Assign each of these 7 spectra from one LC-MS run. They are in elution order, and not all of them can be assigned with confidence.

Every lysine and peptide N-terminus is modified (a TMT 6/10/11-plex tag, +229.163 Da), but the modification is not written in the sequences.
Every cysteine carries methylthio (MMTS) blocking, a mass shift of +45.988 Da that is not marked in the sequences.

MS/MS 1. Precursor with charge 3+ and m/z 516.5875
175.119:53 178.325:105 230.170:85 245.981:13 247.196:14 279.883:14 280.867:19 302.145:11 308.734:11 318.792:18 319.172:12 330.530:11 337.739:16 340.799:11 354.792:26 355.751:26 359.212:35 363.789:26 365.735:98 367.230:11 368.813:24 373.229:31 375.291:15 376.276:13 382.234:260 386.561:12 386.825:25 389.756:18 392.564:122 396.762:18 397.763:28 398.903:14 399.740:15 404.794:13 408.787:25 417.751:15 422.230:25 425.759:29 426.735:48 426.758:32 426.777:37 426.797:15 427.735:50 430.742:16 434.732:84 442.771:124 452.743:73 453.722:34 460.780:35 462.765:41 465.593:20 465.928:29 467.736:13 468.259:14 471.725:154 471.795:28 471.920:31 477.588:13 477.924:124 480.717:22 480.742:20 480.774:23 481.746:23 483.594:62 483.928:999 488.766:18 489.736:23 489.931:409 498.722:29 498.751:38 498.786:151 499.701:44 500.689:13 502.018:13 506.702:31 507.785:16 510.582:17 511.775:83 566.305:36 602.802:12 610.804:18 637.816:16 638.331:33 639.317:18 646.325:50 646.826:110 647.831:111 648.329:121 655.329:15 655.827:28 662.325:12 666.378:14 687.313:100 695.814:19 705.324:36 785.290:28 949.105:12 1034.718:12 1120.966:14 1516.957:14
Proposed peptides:
* ES(ph)SGDSKGSR, good, 85%
* ESS(ph)GDSKGSR, speculative, 5%
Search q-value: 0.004; Order not fixed by the main ion series: G4-D5, S6-K7, G8-S9
Ion assignments, taking the likeliest candidate:
175.119: y(1)
319.172: y(3)
382.234: y(5)(2+)
468.259: y(7)(2+)
511.775: y(8)(2+)
359.212: b(1)
785.290: b(5)
687.313: b(9)(2+)
302.145: y(3)-NH3
373.229: y(5)-H2O(2+)
430.742: y(6)-H2O(2+)
566.305: b(7)-H3PO4(2+)
638.331: b(9)-H3PO4(2+)
483.928: precursor-H3PO4(3+)
510.582: precursor-H2O(3+)
230.170: cleaved tag

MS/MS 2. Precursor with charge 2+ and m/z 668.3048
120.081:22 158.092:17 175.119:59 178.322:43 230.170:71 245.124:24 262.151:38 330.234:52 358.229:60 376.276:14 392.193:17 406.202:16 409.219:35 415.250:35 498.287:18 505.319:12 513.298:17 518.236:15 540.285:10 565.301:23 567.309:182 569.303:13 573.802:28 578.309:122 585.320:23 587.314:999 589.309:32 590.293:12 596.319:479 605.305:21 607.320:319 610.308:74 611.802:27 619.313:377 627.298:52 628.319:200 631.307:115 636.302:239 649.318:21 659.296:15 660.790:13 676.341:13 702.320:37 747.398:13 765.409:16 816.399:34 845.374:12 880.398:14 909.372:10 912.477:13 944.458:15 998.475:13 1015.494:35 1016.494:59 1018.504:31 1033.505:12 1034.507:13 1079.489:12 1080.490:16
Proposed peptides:
* QGM(ox)S(ph)PTFSR, firm, 99%
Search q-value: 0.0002; Order not fixed by the main ion series: M3-S4, P5-T6
Ion assignments:
175.119: y(1)
262.151: y(2)
409.219: y(3)
607.320: y(5)
358.229: b(1)
415.250: b(2)
158.092: y(1)-NH3
245.124: y(2)-NH3
392.193: y(3)-NH3
589.309: y(5)-H2O
590.293: y(5)-NH3
676.341: y(6)-H3PO4
880.398: y(8)-H3PO4
498.287: b(3)-CH4SO
631.307: b(4)-H3PO4
909.372: b(6)-H2O
330.234: a(1)
619.313: precursor-H3PO4(2+)
636.302: precursor-CH4SO(2+)
659.296: precursor-H2O(2+)
120.081: Imm-F
230.170: cleaved tag

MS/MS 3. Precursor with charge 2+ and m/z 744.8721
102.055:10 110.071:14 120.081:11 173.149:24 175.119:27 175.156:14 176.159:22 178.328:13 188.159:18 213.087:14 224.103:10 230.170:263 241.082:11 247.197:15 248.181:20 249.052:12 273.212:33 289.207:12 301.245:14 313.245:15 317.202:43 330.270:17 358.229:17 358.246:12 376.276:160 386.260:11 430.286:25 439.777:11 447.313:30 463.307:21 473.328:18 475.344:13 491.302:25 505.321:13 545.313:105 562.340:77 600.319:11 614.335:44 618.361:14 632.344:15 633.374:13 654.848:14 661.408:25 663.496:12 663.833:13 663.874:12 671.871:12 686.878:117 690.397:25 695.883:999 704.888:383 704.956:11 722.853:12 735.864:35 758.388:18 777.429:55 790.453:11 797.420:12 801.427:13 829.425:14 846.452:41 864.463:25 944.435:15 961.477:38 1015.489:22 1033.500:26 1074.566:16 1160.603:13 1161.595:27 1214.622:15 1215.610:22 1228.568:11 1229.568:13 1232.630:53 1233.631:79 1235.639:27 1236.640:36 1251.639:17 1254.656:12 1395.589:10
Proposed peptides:
* SLDS(ph)SGAGEK, good, 85%
* SLDSS(ph)GAGEK, speculative, 15%
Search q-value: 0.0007; Order not fixed by the main ion series: none
Ion assignments, taking the likeliest candidate:
376.276: y(1)
505.321: y(2)
562.340: y(3)
633.374: y(4)
690.397: y(5)
777.429: y(6)
944.435: y(7)
317.202: b(1)
430.286: b(2)
545.313: b(3)
846.452: y(7)-H3PO4
961.477: y(8)-H3PO4
1074.566: y(9)-H3PO4
614.335: b(4)-H3PO4
758.388: b(6)-H3PO4
829.425: b(7)-H3PO4
1015.489: b(9)-H3PO4
289.207: a(1)
695.883: precursor-H3PO4(2+)
735.864: precursor-H2O(2+)
102.055: Imm-E
230.170: cleaved tag

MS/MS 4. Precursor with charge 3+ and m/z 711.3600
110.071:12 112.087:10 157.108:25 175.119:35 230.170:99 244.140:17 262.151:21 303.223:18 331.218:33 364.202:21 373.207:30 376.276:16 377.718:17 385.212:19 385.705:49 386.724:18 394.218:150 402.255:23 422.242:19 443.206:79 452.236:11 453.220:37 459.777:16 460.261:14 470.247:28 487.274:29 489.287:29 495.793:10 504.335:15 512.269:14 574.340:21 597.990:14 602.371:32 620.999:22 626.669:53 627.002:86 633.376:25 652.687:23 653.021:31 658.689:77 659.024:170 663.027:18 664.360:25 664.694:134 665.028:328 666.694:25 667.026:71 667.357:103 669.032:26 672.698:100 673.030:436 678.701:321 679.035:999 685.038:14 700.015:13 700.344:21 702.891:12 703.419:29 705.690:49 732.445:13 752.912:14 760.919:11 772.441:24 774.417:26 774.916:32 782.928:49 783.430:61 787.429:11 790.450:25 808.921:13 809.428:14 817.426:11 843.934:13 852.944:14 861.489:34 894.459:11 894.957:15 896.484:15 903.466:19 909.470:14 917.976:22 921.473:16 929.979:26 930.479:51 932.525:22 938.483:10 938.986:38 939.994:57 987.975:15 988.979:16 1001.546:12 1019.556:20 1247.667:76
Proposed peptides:
* TASLTSAASIDGSRS(ph)RSR, tentative, 55%
* TASLTSAASIDGSRSRS(ph)R, speculative, 30%
* TASLTSAASIDGS(ph)RSRSR, speculative, 15%
Ion assignments, taking the likeliest candidate:
175.119: y(1)
262.151: y(2)
443.206: y(7)(2+)
331.218: b(1)
402.255: b(2)
489.287: b(3)
602.371: b(4)
703.419: b(5)
790.450: b(6)
861.489: b(7)
932.525: b(8)
1019.556: b(9)
1247.667: b(11)
774.417: b(14)(2+)
157.108: y(1)-H2O
244.140: y(2)-H2O
487.274: y(4)-H3PO4
787.429: y(7)-H3PO4
394.218: y(7)-H3PO4(2+)
772.441: b(6)-H2O
1001.546: b(9)-H2O
808.921: b(15)-H3PO4(2+)
303.223: a(1)
678.701: precursor-H3PO4(3+)
705.690: precursor-NH3(3+)
373.207: int. ASLT
112.087: Imm-R-NH3
230.170: cleaved tag
774.916: b(14)(2+) iso1
809.428: b(15)-H3PO4(2+) iso1

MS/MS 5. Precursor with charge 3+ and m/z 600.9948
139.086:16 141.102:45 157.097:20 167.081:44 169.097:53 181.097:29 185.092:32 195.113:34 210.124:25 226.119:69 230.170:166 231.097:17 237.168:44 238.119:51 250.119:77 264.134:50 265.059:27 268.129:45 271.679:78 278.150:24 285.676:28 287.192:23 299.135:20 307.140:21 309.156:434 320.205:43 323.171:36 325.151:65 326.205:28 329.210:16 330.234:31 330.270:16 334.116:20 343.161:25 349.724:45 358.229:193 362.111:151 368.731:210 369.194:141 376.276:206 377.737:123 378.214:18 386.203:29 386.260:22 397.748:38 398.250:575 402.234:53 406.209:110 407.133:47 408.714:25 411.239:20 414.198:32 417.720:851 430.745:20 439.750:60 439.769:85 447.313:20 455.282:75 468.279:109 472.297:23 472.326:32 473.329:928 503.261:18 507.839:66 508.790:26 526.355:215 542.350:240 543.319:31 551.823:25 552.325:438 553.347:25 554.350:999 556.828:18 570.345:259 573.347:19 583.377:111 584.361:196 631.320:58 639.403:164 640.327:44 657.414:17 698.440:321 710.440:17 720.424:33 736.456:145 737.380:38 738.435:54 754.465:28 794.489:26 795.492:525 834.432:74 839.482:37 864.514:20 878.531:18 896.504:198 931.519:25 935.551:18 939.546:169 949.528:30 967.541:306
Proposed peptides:
* GAPVPSTGAPPS(ph)PK, firm, 99%
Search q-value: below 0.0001; Order not fixed by the main ion series: P5-S6
Ion assignments:
376.276: y(1)
473.329: y(2)
237.168: y(2)(2+)
640.327: y(3)
737.380: y(4)
369.194: y(4)(2+)
834.432: y(5)
417.720: y(5)(2+)
287.192: b(1)
358.229: b(2)
455.282: b(3)
554.350: b(4)
738.435: b(6)
839.482: b(7)
896.504: b(8)
967.541: b(9)
542.350: y(3)-H3PO4
271.679: y(3)-H3PO4(2+)
639.403: y(4)-H3PO4
320.205: y(4)-H3PO4(2+)
736.456: y(5)-H3PO4
368.731: y(5)-H3PO4(2+)
408.714: y(5)-H2O(2+)
864.514: y(7)-H3PO4
720.424: b(6)-H2O
949.528: b(9)-H2O
330.234: a(2)
526.355: a(4)
710.440: a(6)
939.546: a(9)
141.102: int. AP-CO
157.097: int. PS-CO
167.081: int. PS-H2O
169.097: int. AP
185.092: int. PS
195.113: int. PP
226.119: int. GAP
265.059: int. PS(ph)
323.171: int. GAPP
343.161: int. PSTG
362.111: int. PPS(ph)
414.198: int. PSTGA
230.170: cleaved tag

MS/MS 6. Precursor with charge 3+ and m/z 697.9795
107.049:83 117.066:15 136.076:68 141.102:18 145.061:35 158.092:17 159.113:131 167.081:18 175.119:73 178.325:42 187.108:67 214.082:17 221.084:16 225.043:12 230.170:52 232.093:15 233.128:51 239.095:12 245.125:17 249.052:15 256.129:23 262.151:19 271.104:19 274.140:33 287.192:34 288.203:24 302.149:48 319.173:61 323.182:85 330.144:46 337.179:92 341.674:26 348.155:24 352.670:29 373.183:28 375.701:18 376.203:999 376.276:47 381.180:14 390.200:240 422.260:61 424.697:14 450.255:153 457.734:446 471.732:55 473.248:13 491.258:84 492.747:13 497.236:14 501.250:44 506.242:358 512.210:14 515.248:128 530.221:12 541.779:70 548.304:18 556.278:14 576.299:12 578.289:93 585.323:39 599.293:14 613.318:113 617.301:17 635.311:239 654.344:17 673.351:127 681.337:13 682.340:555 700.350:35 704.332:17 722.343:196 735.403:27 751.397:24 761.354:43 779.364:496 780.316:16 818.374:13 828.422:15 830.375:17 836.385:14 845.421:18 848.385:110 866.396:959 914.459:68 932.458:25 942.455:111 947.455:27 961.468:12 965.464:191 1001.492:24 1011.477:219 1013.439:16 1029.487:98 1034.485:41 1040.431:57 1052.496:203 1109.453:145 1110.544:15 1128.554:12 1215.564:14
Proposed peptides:
* GYYS(ph)PYSVSGSGSTAGSR, firm, 99%
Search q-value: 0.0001; Order not fixed by the main ion series: T14-A15
Ion assignments:
175.119: y(1)
262.151: y(2)
319.173: y(3)
491.258: y(5)
578.289: y(6)
635.311: y(7)
722.343: y(8)
779.364: y(9)
866.396: y(10)
965.464: y(11)
1052.496: y(12)
1215.564: y(13)
287.192: b(1)
450.255: b(2)
613.318: b(3)
780.316: b(4)
1040.431: b(6)
158.092: y(1)-NH3
245.125: y(2)-NH3
302.149: y(3)-NH3
373.183: y(4)-NH3
473.248: y(5)-H2O
617.301: y(7)-H2O
704.332: y(8)-H2O
352.670: y(8)-H2O(2+)
761.354: y(9)-H2O
381.180: y(9)-H2O(2+)
848.385: y(10)-H2O
424.697: y(10)-H2O(2+)
947.455: y(11)-H2O
1034.485: y(12)-H2O
682.340: b(4)-H3PO4
942.455: b(6)-H3PO4
1029.487: b(7)-H3PO4
1109.453: b(7)-H2O
1128.554: b(8)-H3PO4
422.260: a(2)
585.323: a(3)
117.066: int. SG-CO
145.061: int. SG
159.113: int. SV-CO
187.108: int. SV
214.082: int. SGS-H2O
232.093: int. SGS
256.129: int. SVS-H2O
274.140: int. SVS
330.144: int. PYS-H2O
348.155: int. PYS
136.076: Imm-Y
230.170: cleaved tag

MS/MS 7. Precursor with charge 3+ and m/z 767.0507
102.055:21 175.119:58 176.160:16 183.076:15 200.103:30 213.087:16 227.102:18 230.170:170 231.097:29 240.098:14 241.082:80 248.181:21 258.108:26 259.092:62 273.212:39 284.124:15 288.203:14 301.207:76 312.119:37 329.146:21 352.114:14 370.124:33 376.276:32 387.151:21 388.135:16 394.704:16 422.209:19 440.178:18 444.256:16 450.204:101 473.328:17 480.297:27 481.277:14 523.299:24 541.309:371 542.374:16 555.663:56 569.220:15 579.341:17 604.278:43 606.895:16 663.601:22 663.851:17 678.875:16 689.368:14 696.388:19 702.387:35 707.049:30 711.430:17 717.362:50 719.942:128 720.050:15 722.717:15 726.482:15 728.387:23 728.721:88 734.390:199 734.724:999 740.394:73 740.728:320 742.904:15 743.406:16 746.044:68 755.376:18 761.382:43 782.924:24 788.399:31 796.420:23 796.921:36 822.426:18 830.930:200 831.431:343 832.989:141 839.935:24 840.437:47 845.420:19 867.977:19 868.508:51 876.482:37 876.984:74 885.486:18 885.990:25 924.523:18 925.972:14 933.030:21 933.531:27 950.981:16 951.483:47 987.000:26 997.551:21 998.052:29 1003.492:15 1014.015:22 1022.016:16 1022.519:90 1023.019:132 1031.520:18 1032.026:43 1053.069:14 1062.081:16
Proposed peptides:
* ACPGLAGSASGSKS(ph)PPATR, good, 95%
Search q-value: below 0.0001; Order not fixed by the main ion series: P3-G4, S8-A9, S10-K13, P16-T18
Ion assignments:
175.119: y(1)
444.256: y(4)
541.309: y(5)
301.207: b(1)
450.204: b(2)
604.278: b(4)
717.362: b(5)
788.399: b(6)
845.420: b(7)
1003.492: b(9)
796.420: b(13)(2+)
523.299: y(5)-H2O
678.875: y(12)-H3PO4(2+)
742.904: y(14)-H3PO4(2+)
876.482: y(17)-H3PO4(2+)
950.981: y(18)-H3PO4(2+)
830.930: b(14)-H3PO4(2+)
273.212: a(1)
422.209: a(2)
689.368: a(5)
734.390: precursor-H3PO4(3+)
230.170: cleaved tag
743.406: y(14)-H3PO4(2+) iso1
796.921: b(13)(2+) iso1
831.431: b(14)-H3PO4(2+) iso1
876.984: y(17)-H3PO4(2+) iso1

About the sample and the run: The sample derives from Mus musculus. The sample: strain: C57BL/6J; material: quadriceps muscle; extract: TiO2 phosphopeptide enrichment (acetyl-lysine flow-through); sex: male; mixed groups: young, aged, aged + Corylin, pooled reference. The protein sample was treated with trypsin for digestion. The mass spectrometer was Orbitrap Fusion Lumos.